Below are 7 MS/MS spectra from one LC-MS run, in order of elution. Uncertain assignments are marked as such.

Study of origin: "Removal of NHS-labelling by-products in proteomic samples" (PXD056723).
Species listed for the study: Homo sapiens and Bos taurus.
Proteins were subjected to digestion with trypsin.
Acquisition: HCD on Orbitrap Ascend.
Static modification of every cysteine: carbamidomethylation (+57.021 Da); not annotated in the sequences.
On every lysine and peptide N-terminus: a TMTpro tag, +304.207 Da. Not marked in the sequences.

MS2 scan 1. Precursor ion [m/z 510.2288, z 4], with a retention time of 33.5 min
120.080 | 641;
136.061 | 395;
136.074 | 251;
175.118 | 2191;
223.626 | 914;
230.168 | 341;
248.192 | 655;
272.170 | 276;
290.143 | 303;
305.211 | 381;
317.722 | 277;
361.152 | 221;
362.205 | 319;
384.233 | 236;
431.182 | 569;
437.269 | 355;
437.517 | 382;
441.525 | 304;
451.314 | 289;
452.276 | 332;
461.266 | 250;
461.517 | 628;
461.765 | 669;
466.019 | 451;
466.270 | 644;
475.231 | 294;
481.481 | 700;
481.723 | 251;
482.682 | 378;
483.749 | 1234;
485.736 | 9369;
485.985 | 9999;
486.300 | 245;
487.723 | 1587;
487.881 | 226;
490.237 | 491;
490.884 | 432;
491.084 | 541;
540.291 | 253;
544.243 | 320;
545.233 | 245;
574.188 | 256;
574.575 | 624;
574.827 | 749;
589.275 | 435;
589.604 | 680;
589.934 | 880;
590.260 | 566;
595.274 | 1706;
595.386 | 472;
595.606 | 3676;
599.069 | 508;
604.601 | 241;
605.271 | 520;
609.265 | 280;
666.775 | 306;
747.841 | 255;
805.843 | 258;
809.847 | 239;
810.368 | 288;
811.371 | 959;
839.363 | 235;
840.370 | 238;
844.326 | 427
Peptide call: FRDQDLAS[Phospho]CDRDR
Confidence: confident, 99%
Formula: C73[13C]7H130N25[15N]2O31PS
Calculated mass: 2036.9060 Da
Bond coverage: 8 of 12
Neutral mass: 2036.886 Da
Order not shown by the fragments: R2-D3, Q4-D5, A7-S8, C9-D10
Explained peaks: 120.08: imm(F); 175.12: y1; 223.63: y3^2; 290.14: y2; 305.21: intact tag; 361.15: y5^2; 362.21: b3^2; 431.18: y7-H3PO4^2; 452.28: b1; 475.23: b5-NH3^2; 483.75: b5^2; 485.74: p-H3PO4^4; 485.99: p-H3PO4^4 M+1; 487.72: y8-H3PO4^2; 540.29: b6^2; 544.24: y4-NH3; 545.23: y9-H3PO4^2; 609.27: y10-H3PO4^2; 666.78: y11-H3PO4^2; 747.84: b10-H3PO4^2

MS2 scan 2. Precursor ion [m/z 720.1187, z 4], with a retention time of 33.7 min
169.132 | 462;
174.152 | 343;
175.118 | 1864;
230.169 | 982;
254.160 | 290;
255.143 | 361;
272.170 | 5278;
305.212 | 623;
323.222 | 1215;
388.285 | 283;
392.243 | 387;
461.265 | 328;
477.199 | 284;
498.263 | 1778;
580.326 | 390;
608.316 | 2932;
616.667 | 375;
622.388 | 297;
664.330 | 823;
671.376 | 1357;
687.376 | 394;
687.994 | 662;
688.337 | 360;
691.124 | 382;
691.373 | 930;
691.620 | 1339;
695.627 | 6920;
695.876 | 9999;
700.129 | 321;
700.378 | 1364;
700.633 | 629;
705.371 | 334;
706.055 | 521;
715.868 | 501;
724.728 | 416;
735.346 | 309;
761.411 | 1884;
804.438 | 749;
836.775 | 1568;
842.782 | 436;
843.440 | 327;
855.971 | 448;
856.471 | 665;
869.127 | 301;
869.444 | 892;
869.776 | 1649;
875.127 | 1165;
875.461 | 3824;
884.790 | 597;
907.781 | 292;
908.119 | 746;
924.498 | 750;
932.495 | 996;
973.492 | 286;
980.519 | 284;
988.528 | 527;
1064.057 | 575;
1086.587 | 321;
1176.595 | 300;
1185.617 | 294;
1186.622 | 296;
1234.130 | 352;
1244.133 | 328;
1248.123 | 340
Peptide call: SSEPVQHEESIRKPS[Phospho]PEPR
Confidence: fairly confident, 85%
Competing matches: SSEPVQHEES[Phospho]IRKPSPEPR (doubtful, 10%)
Formula: C108[13C]14H200N31[15N]4O42P
Calculated mass: 2876.4679 Da
Bond coverage: 9 of 18
Neutral mass: 2876.446 Da
Order not shown by the fragments: S2-E3, H7-K13, P14-S15, P16-E17
Explained peaks for the first candidate: 175.12: y1; 254.16: y2-H2O; 255.14: y2-NH3; 272.17: y2; 305.21: intact tag; 392.24: b1; 461.27: b2-H2O; 498.26: y4; 580.33: a3; 608.32: b3; 695.63: p-H3PO4^4; 695.88: p-H3PO4^4 M+1; 705.37: b4; 706.06: b13^3; 715.87: p-NH3^4; 804.44: b5; 855.97: y12-H3PO4^2; 856.47: y12-H3PO4^2 M+1; 869.44: b17^3; 869.78: b17^3 M+1; 924.50: y13-H3PO4^2; 932.50: b6; 973.49: y13^2; 988.53: y14-H3PO4^2; 1086.59: y16-H3PO4^2; 1176.60: y7-H2O

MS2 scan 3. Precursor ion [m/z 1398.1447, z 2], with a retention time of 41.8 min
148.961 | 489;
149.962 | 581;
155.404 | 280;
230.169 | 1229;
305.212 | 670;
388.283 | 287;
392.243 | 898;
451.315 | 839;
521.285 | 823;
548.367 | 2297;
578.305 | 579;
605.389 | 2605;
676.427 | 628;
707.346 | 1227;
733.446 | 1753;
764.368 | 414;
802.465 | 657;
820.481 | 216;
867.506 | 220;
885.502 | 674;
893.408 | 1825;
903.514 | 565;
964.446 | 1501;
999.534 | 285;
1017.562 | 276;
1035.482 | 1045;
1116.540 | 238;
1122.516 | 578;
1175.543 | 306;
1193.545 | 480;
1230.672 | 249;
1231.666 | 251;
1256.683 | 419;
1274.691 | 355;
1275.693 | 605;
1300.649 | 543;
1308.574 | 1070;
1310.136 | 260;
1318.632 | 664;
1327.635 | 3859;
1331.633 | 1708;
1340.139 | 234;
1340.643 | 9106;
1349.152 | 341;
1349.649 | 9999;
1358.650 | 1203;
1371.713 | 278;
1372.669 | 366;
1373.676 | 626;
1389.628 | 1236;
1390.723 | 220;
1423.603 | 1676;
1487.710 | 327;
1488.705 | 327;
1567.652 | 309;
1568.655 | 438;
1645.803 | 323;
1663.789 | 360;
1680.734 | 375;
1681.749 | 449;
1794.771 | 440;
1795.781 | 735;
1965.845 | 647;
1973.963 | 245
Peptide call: SEGEGEAASADDGSLNTS[Phospho]GAGPK
Confidence: leaning, 75%
Competing matches: SEGEGEAASADDGSLNT[Phospho]SGAGPK (doubtful, 25%)
Neutral mass: 2794.275 Da
Explained peaks for the first candidate: 305.21: intact tag; 392.24: b1; 451.32: y1; 521.29: b2; 548.37: y2; 578.31: b3; 605.39: y3; 676.43: y4; 707.35: b4; 733.45: y5; 764.37: b5; 802.47: y6-H3PO4; 893.41: b6; 903.51: y7-H3PO4; 964.45: b7; 1017.56: y8-H3PO4; 1035.48: b8; 1122.52: b9; 1175.54: b10-H2O; 1193.55: b10; 1274.69: y11-H3PO4; 1308.57: b11; 1349.15: p-H3PO4^2; 1372.67: y11; 1389.63: p-NH3^2; 1423.60: b12; 1567.65: b14; 1568.66: b14 M+1; 1680.73: b15; 1681.75: b15 M+1; 1794.77: b16; 1795.78: b16 M+1

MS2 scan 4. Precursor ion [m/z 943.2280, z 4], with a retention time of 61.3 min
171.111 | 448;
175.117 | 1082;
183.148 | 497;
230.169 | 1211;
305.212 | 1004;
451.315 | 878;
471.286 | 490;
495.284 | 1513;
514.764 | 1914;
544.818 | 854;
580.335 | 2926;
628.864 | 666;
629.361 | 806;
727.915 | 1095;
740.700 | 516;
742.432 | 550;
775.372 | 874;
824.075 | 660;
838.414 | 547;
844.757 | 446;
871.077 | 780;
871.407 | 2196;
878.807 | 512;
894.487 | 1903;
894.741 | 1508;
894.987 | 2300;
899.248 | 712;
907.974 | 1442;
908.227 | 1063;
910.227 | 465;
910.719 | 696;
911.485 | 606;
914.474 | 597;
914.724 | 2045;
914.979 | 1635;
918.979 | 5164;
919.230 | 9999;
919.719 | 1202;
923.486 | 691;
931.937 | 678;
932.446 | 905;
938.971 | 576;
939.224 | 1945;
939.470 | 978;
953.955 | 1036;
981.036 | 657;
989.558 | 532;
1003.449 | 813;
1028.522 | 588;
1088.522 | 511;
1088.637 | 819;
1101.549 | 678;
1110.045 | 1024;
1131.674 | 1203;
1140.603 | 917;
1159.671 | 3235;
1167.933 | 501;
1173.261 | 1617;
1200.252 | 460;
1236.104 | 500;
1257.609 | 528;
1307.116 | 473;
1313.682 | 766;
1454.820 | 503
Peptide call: LRGTQEVAPPTPLTPTSHTANTS[Phospho]PRPVSGMER
Confidence: leaning, 70%
Competing matches: LRGTQEVAPPTPLTPTS[Phospho]HTANTSPRPVSGMER (doubtful, 5%); LRGTQEVAPPTPLT[Phospho]PTSHTANTSPRPVSGMER (doubtful, 5%)
Neutral mass: 3768.883 Da
Explained peaks for the first candidate: 175.12: y1; 305.21: intact tag; 495.28: b6^2; 514.76: y9^2; 544.82: b7^2; 580.34: b8^2; 628.86: b9^2; 629.36: b9^2 M+1; 727.92: b11^2; 775.37: y7; 871.08: y24^3; 871.41: y24^3 M+1; 938.97: p-NH3^4; 939.22: p-NH3^4 M+1; 939.47: p-NH3^4 M+2; 953.96: y18-H3PO4^2; 989.56: b6; 1028.52: y9; 1088.64: b7; 1131.67: a8; 1159.67: b8; 1454.82: b11

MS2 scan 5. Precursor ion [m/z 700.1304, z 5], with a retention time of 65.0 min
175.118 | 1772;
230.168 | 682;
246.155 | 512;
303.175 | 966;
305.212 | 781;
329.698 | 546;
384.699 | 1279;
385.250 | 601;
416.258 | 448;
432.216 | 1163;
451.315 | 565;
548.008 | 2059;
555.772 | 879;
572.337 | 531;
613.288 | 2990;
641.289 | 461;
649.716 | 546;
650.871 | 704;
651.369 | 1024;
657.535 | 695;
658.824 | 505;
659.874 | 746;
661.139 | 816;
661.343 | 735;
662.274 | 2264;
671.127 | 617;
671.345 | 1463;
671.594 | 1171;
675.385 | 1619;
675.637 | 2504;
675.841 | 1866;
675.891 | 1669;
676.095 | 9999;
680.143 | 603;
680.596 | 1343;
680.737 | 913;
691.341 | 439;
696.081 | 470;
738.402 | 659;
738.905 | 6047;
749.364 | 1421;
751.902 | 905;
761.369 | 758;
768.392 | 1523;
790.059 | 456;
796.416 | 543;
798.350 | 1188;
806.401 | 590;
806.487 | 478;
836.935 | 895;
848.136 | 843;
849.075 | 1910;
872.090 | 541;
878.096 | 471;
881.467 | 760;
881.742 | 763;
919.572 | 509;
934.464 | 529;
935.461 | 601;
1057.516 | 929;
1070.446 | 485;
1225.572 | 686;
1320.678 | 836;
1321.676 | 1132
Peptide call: ISLTSLHSASSNTSLSGHRGS[Phospho]PS[Phospho]PPQAEAR
Confidence: tentative, 60%
Competing matches: ISLTSLHSASSNTSLS[Phospho]GHRGSPS[Phospho]PPQAEAR (doubtful, 15%)
Neutral mass: 3495.616 Da
Explained peaks for the first candidate: 175.12: y1; 246.16: y2; 305.21: intact tag; 384.70: y7^2; 572.34: b8^2; 651.37: b10^2; 671.35: y6; 751.90: b12^2; 768.39: y7; 798.35: y15-H3PO4^2; 806.49: b5; 836.94: b14-H2O^2; 919.57: b6; 934.46: y9-H3PO4; 935.46: y9-H3PO4 M+1

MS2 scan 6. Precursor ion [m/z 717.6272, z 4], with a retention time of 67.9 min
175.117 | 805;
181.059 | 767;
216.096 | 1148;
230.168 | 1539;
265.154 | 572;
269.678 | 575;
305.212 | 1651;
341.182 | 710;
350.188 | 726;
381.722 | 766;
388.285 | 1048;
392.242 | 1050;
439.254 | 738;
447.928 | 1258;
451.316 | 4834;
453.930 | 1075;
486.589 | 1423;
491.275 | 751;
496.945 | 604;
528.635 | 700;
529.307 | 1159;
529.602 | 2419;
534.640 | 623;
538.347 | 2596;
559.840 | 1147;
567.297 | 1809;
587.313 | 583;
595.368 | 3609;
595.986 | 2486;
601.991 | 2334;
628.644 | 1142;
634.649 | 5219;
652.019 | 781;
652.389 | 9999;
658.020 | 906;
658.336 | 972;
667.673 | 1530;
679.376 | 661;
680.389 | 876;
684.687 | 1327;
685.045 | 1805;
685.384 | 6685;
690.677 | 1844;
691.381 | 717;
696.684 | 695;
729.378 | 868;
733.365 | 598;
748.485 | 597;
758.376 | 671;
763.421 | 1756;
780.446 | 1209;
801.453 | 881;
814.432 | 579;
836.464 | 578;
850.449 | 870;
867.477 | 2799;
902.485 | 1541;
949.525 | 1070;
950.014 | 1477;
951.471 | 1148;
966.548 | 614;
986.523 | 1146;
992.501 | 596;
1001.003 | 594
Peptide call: SHTS[Phospho]LKDELSDVSQGGSK
Confidence: tentative, 50%
Competing matches: SHT[Phospho]SLKDELSDVSQGGSK (tentative, 50%)
Neutral mass: 2866.480 Da
Explained peaks for the first candidate: 216.10: internal SQ; 265.15: b2^2; 269.68: y2^2; 305.21: intact tag; 350.19: b4-H3PO4^2; 381.72: y5-H2O^2; 392.24: b1; 451.32: y1; 486.59: b7^3; 529.60: b8^3; 538.35: y2; 567.30: b9^3; 595.37: y3; 634.65: b11^3; 652.39: y4; 667.67: b12^3; 680.39: b7-H3PO4^2; 696.68: b13^3; 729.38: b7^2; 758.38: b15^3; 763.42: y5-NH3; 780.45: y5; 801.45: b9-H3PO4^2; 814.43: internal TS[Phospho]LK; 850.45: b9^2; 867.48: y6; 902.49: b11-H3PO4^2; 949.53: y7-NH3; 951.47: b11^2; 966.55: y7; 1001.00: b12^2

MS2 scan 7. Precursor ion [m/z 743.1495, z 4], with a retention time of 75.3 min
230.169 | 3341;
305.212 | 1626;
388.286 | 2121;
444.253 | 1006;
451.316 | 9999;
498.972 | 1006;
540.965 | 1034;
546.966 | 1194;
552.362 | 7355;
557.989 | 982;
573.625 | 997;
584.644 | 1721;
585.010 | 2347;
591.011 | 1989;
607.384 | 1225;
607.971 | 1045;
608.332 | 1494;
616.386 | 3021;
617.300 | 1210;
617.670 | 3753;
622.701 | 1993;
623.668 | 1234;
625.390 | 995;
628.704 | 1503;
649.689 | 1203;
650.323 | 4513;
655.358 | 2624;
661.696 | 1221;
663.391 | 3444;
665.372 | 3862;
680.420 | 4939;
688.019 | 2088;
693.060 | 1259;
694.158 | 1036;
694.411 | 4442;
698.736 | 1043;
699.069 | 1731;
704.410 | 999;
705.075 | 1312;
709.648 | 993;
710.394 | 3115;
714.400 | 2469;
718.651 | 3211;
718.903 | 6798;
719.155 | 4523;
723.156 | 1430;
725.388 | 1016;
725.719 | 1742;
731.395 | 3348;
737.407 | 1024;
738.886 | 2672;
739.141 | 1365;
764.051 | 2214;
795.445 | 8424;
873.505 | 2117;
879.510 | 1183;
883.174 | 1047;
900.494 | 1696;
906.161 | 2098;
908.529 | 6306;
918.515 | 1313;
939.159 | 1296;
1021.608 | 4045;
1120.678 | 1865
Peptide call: RISS[Phospho]KS[Phospho]PGHMVILDQTK
Confidence: tentative, 50%
Competing matches: RIS[Phospho]SKS[Phospho]PGHMVILDQTK (tentative, 45%); RIS[Phospho]S[Phospho]KSPGHMVILDQTK (doubtful, 5%)
Neutral mass: 2968.569 Da
Explained peaks for the first candidate: 305.21: intact tag; 451.32: y1; 552.36: y2; 573.63: b9^3; 617.30: b10^3; 650.32: b11^3; 663.39: y3-NH3; 665.37: b6-H3PO4^2; 680.42: y3; 688.02: b12^3; 714.40: y10-H2O^2; 718.65: p-H3PO4^4; 718.90: p-H3PO4^4 M+1; 719.16: p-H3PO4^4 M+2; 738.89: p-NH3^4; 739.14: p-NH3^4 M+1; 764.05: b14^3; 795.45: y4; 908.53: y5; 1021.61: y6; 1120.68: y7